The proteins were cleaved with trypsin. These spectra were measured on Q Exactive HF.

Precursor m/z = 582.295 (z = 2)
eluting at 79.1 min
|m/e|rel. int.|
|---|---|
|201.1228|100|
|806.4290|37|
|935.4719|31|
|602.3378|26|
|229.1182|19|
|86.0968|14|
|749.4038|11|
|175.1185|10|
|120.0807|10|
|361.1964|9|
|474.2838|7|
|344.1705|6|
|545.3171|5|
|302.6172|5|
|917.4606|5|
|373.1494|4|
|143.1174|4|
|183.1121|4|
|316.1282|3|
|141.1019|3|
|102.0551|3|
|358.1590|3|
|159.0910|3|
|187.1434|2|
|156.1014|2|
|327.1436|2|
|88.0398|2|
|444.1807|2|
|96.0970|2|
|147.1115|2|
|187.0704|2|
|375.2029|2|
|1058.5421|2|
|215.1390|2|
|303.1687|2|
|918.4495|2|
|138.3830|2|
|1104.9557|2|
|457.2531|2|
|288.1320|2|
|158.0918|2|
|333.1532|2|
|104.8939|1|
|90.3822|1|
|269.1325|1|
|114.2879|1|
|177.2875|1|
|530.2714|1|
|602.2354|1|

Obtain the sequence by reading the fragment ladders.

Precursor m/z 582.295, charge 2+, neutral mass 1162.575 Da.

Stepping through the y ions from the C-terminus, beginning from water plus a proton (19.018):
y1 175.1185: +156.1007 = R
y2 361.1964: +186.0779 = W
y3 474.2838: +113.0874 = L/I
y4 545.3171: +71.0333 = A
y5 602.3378: +57.0207 = G
y6 749.4038: +147.0660 = F
y7 806.4290: +57.0252 = G
y8 935.4719: +129.0429 = E
Delta mass, final y ion to intact peptide (MH+): 228.11 = maybe D + L/I, or E + V, or M + P; order not shown

b series, N-terminal end first, starting from the mass of a proton (1.007):
b2 229.1182: +228.1109 = maybe D + L/I, or E + V, or M + P; order not shown
b3 358.1590: +129.0408 = E

From these steps alone: <228.1109>EGFGALWR. L stands for leucine or isoleucine, which have the same mass.

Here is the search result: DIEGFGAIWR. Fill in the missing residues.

228.1109 = DI (calculated 228.111)
Whole peptide: calculated 1162.577 Da, measured 1162.575.

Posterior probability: 0.99
Identified fragments:
86.0968  L/I immonium
88.0398  a1+
102.0551  E immonium
120.0807  F immonium
158.0918  y1-NH3+
159.0910  W immonium
175.1185  y1+
187.0704  int EG
201.1228  a2+
229.1182  b2+
333.1532  int GFGA
344.1705  y2-NH3+
358.1590  b3+
361.1964  y2+
375.2029  y6++
457.2531  y3-NH3+
474.2838  y3+
545.3171  y4+
602.3378  y5+
749.4038  y6+
806.4290  y7+
917.4606  y8-H2O+
918.4495  y8-NH3+
935.4719  y8+